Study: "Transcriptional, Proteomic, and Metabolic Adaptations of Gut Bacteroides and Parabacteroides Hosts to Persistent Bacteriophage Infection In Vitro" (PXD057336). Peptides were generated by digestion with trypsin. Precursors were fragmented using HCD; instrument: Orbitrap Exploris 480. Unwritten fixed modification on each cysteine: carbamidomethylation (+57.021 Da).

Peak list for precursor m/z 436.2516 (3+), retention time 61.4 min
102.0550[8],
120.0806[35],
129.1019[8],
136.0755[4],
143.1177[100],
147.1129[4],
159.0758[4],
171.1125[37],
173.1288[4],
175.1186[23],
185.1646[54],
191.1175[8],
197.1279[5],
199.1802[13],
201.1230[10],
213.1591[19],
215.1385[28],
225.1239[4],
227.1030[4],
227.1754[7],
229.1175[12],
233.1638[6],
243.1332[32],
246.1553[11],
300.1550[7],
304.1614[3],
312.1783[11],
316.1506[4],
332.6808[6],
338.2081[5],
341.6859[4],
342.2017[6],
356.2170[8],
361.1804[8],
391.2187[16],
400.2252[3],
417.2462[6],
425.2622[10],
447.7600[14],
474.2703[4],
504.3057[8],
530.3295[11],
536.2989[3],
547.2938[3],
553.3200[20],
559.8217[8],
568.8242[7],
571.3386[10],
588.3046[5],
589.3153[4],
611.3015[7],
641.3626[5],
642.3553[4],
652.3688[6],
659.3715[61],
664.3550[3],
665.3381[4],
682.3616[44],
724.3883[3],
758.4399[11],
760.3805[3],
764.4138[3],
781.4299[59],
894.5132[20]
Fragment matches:
175.1186 y1+
312.1783 y2+
425.2622 y3+
553.3200 y4+
682.3616 y5+
341.6859 y5++
781.4299 y6+
391.2187 y6++
894.5132 y7+
447.7600 y7++
504.3057 y8++
568.8242 y9++
171.1125 b2+
300.1550 b3+
536.2989 y4-NH3+
664.3550 y5-H2O+
665.3381 y5-NH3+
332.6808 y5-H2O++
559.8217 y9-H2O++
143.1177 a2+
185.1646 int. IV-CO
199.1802 int. LI-CO
201.1230 int. VE-CO
213.1591 int. IV
215.1385 int. EL-CO
225.1239 int. EL-H2O
227.1754 int. LI
229.1175 int. VE
243.1332 int. EL
338.2081 int. ELI-H2O
342.2017 int. VEL
356.2170 int. ELI
102.0550 Imm-E
Potential peptides:
  AVELIVEQIHR (prob. 99%)
Formula: C58H99N17O17
Monoisotopic mass: 1305.7405 Da
Explained intensity: 70%
Observed mass: 1305.733 Da